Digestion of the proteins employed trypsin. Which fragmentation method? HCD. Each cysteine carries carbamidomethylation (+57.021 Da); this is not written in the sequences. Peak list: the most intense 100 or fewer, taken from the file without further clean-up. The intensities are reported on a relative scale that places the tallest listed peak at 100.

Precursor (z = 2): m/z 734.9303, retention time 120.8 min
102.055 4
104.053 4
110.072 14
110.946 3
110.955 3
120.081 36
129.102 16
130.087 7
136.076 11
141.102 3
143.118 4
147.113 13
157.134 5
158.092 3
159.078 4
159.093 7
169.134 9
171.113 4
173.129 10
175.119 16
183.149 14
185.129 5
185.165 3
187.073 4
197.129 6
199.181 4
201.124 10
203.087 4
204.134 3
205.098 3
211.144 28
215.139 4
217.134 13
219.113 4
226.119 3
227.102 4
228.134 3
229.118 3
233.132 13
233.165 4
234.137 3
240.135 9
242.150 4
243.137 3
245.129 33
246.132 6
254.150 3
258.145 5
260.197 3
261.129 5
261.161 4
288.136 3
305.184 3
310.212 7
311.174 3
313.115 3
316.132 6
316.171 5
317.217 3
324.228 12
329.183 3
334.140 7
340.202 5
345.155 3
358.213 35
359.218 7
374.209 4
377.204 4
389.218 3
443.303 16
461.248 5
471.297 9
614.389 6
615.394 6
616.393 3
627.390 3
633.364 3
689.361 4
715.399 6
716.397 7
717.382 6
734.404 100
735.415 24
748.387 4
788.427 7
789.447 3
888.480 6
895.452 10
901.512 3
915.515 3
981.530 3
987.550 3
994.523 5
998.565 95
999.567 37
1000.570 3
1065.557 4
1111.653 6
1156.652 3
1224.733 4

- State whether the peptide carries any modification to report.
  None.

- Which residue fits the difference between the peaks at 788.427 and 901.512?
  The separation is 113.085, consistent with leucine or isoleucine (L/I) at residue mass 113.084.

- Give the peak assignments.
  175.119 y1+, 461.248 y4+, 689.361 y6+, 788.427 y7+, 901.512 y8+, 998.565 y9+, 1111.653 y10+, 1224.733 y11+, 245.129 b2+, 358.213 b3+, 471.297 b4+, 158.092 y1-NH3+, 981.530 y9-NH3+, 340.202 b3-H2O+, 217.134 a2+, 443.303 a4+, 310.212 internal PIV, 324.228 internal PLI, 102.055 imm. E, 120.081 imm. F, 246.132 b2+ 13C, 359.218 b3+ 13C, 999.567 y9+ 13C, 1000.570 y9+ 13C2

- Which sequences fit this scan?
  FPLIPIVVEQTGR (near certain)

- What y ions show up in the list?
  y1, y4, y6, y7, y8, y9, y10 and y11.